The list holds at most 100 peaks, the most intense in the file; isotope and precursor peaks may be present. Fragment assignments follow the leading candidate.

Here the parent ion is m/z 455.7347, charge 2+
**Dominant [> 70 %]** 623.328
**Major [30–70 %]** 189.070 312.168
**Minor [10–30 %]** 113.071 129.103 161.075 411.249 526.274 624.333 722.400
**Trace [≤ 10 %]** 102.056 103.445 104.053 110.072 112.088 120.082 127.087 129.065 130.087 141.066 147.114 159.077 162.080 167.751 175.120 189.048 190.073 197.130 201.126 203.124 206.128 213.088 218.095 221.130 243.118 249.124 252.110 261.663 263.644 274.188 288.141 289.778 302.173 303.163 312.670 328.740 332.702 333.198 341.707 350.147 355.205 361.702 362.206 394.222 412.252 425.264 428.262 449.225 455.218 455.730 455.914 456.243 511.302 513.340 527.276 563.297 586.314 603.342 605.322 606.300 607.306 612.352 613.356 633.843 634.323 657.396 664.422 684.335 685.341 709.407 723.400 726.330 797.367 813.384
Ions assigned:
- 175.120: y1 +R
- 274.188: y2 +V
- 411.249: y3 +H
- 526.274: y4 +D
- 263.644: y4 2+
- 623.328: y5 +P
- 312.168: y5 2+
- 722.400: y6 +V
- 361.702: y6 2+
- 189.070: b2 +GM
- 288.141: b3 +V
- 394.222: y3-NH3
- 605.322: y5-H2O
- 606.300: y5-NH3
- 303.163: y5-H2O 2+
- 161.075: a2
- 197.130: internal-VP
- 213.088: internal-PD
- 350.147: internal-PDH
- 104.053: immonium M
- 110.072: immonium H
- 112.088: immonium R-NH3
- 162.080: a2 M+1
- 190.073: b2 M+1
- 312.670: y5 2+ M+1
- 362.206: y6 2+ M+1
- 412.252: y3 M+1
- 527.276: y4 M+1
- 607.306: y5-NH3 M+1
- 624.333: y5 M+1
- 723.400: y6 M+1
Candidates, best first:
* GMVPDHVR, 0.99
Theoretical neutral mass: 909.4491 Da
Error: +6.3 ppm
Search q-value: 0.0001
Measured neutral mass: 909.455 Da

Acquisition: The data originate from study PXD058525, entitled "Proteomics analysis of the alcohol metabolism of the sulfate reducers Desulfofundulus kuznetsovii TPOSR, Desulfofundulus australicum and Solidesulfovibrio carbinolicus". Conditions of this sample: material: cells; genotype: wild type; treatment: electron donor: methanol; dose: 20 mM; medium: sulfate basal medium with cobalt and vitamin B12; time: mid-exponential phase. Proteolysis was carried out with trypsin. The peptide ions were fragmented by HCD; the mass spectrometer was Orbitrap Exploris 480.